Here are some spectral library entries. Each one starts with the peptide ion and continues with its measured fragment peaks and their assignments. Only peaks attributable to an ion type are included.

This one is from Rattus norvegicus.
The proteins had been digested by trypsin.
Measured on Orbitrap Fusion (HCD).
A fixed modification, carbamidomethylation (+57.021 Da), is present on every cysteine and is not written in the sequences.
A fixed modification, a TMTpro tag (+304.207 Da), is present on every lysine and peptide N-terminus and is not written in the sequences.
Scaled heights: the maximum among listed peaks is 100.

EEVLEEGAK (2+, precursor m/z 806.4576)
305.214,38 "intact tag"
406.262,22 "a(1)+"
434.257,66 "b(1)+"
451.320,67 "y(1)+"
522.357,23 "y(2)+"
535.305,17 "a(2)+"
563.300,100 "b(2)+"
579.379,72 "y(3)+"
634.373,29 "a(3)+"
662.368,86 "b(3)+"
690.411,11 "y(4)-H2O+"
691.396,6 "y(4)-NH3+"
708.421,51 "y(4)+"
747.457,6 "a(4)+"
775.453,59 "b(4)+"
797.453,14 "precursor-H2O++"
819.453,7 "y(5)-H2O+"
837.464,34 "y(5)+"
876.500,6 "a(5)+"
904.495,52 "b(5)+"
950.548,34 "y(6)+"
1005.542,7 "a(6)+"
1033.538,37 "b(6)+"
1049.616,15 "y(7)+"
1090.558,22 "b(7)+"
1161.596,19 "b(8)+"
1178.659,9 "y(8)+"
Certainty: firm

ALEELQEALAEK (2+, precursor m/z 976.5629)
258.108,8 "int. QE"
305.214,55 "intact tag"
348.257,31 "a(1)+"
376.252,100 "b(1)+"
451.320,94 "y(1)+"
461.340,8 "a(2)+"
489.336,46 "b(2)+"
580.363,50 "y(2)+"
590.383,10 "a(3)+"
618.378,53 "b(3)+"
651.400,63 "y(3)+"
719.426,13 "a(4)+"
747.421,91 "b(4)+"
764.484,37 "y(4)+"
835.521,41 "y(5)+"
860.505,55 "b(5)+"
960.568,8 "a(6)+"
964.564,23 "y(6)+"
988.564,43 "b(6)+"
1092.622,14 "y(7)+"
1117.606,49 "b(7)+"
1188.644,49 "b(8)+"
1205.706,13 "y(8)+"
1301.728,29 "b(9)+"
1372.766,14 "b(10)+"
1501.809,9 "b(11)+"
Certainty: firm

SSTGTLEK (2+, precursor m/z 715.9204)
305.214,56 "intact tag"
364.251,14 "a(1)+"
392.246,55 "b(1)+"
451.283,11 "a(2)+"
451.320,100 "y(1)+"
461.268,6 "b(2)-H2O+"
479.278,28 "b(2)+"
552.331,11 "a(3)+"
562.314,8 "b(3)-H2O+"
562.352,11 "y(2)-H2O+"
580.325,35 "b(3)+"
580.362,59 "y(2)+"
637.347,25 "b(4)+"
693.446,34 "y(3)+"
706.916,12 "precursor-H2O++"
710.400,16 "a(5)+"
720.385,11 "b(5)-H2O+"
738.395,60 "b(5)+"
794.494,17 "y(4)+"
823.484,16 "a(6)+"
833.468,13 "b(6)-H2O+"
851.478,42 "b(6)+"
851.517,20 "y(5)+"
952.563,10 "y(6)+"
962.510,8 "b(7)-H2O+"
980.521,60 "b(7)+"
1039.594,20 "y(7)+"
Certainty: firm